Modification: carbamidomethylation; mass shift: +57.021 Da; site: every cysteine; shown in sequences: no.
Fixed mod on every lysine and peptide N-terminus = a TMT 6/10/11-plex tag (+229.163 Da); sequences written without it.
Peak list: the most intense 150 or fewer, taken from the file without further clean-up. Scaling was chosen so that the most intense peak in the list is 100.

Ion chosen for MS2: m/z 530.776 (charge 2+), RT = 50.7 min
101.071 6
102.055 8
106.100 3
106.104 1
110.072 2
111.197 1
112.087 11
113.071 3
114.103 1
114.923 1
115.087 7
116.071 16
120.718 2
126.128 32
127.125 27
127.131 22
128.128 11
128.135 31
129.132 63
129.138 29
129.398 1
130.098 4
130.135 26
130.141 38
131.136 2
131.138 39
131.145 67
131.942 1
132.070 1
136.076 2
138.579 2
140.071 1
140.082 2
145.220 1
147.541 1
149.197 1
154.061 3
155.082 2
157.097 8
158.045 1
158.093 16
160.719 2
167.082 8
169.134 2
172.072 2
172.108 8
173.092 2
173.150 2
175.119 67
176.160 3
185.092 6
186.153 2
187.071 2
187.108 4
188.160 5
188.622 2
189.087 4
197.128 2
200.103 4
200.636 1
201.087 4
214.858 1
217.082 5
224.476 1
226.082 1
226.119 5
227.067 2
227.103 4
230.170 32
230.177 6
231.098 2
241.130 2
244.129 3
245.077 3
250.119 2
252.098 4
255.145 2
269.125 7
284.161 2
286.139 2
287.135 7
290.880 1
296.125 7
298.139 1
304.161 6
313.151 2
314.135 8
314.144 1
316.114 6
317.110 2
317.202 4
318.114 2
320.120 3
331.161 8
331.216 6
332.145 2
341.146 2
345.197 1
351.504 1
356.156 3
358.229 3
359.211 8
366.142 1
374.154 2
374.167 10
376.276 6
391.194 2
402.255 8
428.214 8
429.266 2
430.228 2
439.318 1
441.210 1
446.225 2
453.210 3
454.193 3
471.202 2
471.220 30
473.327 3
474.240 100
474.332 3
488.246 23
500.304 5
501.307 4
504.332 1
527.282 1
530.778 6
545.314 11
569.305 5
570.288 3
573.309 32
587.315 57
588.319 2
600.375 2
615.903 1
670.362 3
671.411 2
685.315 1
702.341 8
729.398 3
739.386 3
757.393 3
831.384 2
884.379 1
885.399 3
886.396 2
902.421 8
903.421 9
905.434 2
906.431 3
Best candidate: EDVPSER
P(correct): 99%
Monoisotopic mass: 1059.5399 Da
Matched intensity: 75%
Bonds covered: 6 of 6
Source protein: Alpha-S1-casein (CSN1S1, P02662)
Organism: Bos taurus
Measured neutral mass: 1059.537 Da
Stretches of unproven order: none
Peak annotations:
474.240,b2
131.145,tag reporter
175.119,y1
129.132,tag reporter
587.315,y5
131.138,tag reporter
130.141,tag reporter
230.170,cleaved tag
573.309,b3
126.128,tag reporter
128.135,tag reporter
471.220,y4-NH3
129.138,tag reporter
127.125,tag reporter
130.135,tag reporter
488.246,y4
127.131,tag reporter
158.093,y1-NH3
128.128,tag reporter
545.314,a3
112.087,imm. R-NH3
374.167,y3-NH3
102.055,imm. E
314.135,internal-PSE
167.082,internal-PS-H2O
359.211,b1
702.341,y6
157.097,internal-PS-CO
296.125,internal-PSE-H2O
287.135,y2-NH3
331.216,a1
185.092,internal-PS
304.161,y2
530.778,parent 2+
217.082,internal-SE
569.305,y5-H2O
189.087,internal-SE-CO
739.386,b5-H2O
757.393,b5
670.362,b4
570.288,y5-NH3
729.398,a5
169.134,internal-VP-CO
391.194,y3
197.128,internal-VP
131.136,tag reporter
284.161,internal-VPS
588.319,y5 M+1
685.315,y6-NH3

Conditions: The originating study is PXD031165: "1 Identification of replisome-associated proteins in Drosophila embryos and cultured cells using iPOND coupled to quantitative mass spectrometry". Origin (species): Drosophila melanogaster. Sample details: material: whole embryos; time: 3-5 h after egg laying (post-MZT); extract: iPOND streptavidin pull-down of EdU-labelled nascent chromatin; multiplexed conditions: EdU pulse and thymidine chase replicates. Peptides were generated by digestion with trypsin. Fragmentation | HCD.